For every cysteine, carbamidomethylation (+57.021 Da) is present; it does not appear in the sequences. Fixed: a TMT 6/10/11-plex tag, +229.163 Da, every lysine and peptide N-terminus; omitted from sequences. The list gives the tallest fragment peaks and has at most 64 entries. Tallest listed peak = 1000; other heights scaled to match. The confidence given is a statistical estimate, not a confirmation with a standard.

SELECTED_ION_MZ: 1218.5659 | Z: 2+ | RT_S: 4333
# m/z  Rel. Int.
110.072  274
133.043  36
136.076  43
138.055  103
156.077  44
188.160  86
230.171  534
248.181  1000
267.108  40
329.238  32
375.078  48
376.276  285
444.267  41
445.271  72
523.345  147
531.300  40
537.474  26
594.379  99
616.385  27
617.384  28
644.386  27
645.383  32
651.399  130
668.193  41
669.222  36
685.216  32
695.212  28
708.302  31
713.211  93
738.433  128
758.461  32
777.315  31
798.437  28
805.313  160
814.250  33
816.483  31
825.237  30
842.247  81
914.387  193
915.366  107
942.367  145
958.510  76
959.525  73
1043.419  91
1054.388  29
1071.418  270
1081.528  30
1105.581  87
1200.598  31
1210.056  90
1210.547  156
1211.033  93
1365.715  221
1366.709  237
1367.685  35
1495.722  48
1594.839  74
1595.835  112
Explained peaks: y1 376.276, y2 523.345, y3 594.379, y4 651.399, y5 738.433, y7 958.510, y8 1105.581, y10 1365.715, b4 708.302, b5 805.313, b6 942.367, b7 1071.418, b7-NH3 1054.388, a5 777.315, a7 1043.419, parent-NH3^2 1210.056, imm. H 110.072, imm. C(cam) 133.043, imm. Y 136.076, tag ion 230.171, y10 isotope 1366.709
Putative peptide: CACSN[Ammonia-loss]HEPYFGYSGAFK (prob. 0.75)

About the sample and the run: Sample species: Felis catus. Sample conditions: material: serum. Enzyme: trypsin. Instrument = Q Exactive.